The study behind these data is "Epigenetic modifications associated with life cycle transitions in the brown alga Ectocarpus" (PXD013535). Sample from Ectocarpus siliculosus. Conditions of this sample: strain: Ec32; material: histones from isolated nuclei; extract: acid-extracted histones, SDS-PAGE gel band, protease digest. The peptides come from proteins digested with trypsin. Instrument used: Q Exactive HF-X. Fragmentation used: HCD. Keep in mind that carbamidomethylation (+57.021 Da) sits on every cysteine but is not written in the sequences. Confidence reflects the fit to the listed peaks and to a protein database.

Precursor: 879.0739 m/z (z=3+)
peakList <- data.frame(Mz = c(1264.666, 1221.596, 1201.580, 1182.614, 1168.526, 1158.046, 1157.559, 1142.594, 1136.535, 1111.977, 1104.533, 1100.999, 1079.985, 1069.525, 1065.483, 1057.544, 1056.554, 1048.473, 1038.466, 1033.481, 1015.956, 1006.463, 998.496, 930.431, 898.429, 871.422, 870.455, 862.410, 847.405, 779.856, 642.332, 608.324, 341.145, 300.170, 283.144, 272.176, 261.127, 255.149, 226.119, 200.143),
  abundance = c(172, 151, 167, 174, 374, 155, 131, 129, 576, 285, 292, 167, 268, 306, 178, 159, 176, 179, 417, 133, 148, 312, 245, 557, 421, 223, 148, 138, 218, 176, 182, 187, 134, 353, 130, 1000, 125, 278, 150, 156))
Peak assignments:
mz,ion
608.324,y4
930.431,y14++
1038.466,y16++ +SE
1111.977,y17++ +M(+15.99)
1168.526,y18++ +L
300.170,b2 +WI
898.429,y14-CH4SO++
1006.463,y16-CH4SO++
1079.985,y17-CH4SO++
272.176,a2
341.145,internal-EPN
Peptide: WILM(+15.99)SEPNYM(+15.99)STWQLDNYRR
Conf.: fairly confident, 90%
Calculated mass: 2634.1995 Da
Matched intensity: 44%
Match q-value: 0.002
Protein: Carbonic anhydrase (Esi_0000_0144, D8LB10)
Observed mass: 2634.200 Da
Residues whose order the peaks leave open: W1-I2, S5-E6, P7-D16, N17-R20